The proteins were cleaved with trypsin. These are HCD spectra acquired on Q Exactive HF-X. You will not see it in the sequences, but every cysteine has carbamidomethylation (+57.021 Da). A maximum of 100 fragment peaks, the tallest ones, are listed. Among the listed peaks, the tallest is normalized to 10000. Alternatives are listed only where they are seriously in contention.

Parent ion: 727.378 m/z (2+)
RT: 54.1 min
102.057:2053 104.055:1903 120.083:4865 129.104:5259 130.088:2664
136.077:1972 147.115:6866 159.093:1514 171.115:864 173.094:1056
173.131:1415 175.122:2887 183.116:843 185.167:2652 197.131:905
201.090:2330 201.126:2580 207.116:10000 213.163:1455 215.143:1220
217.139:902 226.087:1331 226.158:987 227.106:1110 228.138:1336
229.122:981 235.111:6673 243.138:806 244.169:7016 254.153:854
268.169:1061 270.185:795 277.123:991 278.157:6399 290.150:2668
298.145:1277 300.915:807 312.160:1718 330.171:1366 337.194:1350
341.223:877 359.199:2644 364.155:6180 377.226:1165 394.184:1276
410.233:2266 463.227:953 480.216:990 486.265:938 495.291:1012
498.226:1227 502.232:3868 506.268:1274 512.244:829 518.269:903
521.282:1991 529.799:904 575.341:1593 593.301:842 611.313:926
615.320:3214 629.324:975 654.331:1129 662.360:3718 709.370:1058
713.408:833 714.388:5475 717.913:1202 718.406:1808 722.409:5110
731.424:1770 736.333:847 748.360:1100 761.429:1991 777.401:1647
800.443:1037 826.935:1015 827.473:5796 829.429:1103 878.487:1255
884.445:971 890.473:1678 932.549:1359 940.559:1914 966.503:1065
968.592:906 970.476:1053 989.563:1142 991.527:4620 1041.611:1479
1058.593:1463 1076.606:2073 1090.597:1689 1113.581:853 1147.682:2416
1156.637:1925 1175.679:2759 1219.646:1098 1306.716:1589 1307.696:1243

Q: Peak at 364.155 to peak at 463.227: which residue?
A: They sit 99.072 apart, and that matches valine (V) (residue mass 99.068).

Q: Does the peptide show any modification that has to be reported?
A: No, none to report.

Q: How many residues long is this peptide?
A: A total of 13 residues.

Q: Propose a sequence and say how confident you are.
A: SFEVTEVGVFDPK
Certainty: 0.99

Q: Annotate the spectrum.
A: {"y1": 147.115, "y2": 244.169, "y3": 359.199, "y4": 506.268, "y6": 662.360, "y7": 761.429, "y8": 890.473, "y9": 991.527, "y10": 1090.597, "y11": 1219.646, "b2": 235.111, "b3": 364.155, "b4": 463.227, "y1-H2O": 129.104, "y1-NH3": 130.088, "y2-H2O": 226.158, "a2": 207.116, "EVT-H2O internal": 312.160, "EVT internal": 330.171, "imm. E": 102.057, "imm. F": 120.083}

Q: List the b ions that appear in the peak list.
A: b2, b3 and b4.

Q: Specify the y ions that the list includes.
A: y1, y2, y3, y4, y6, y7, y8, y9, y10 and y11.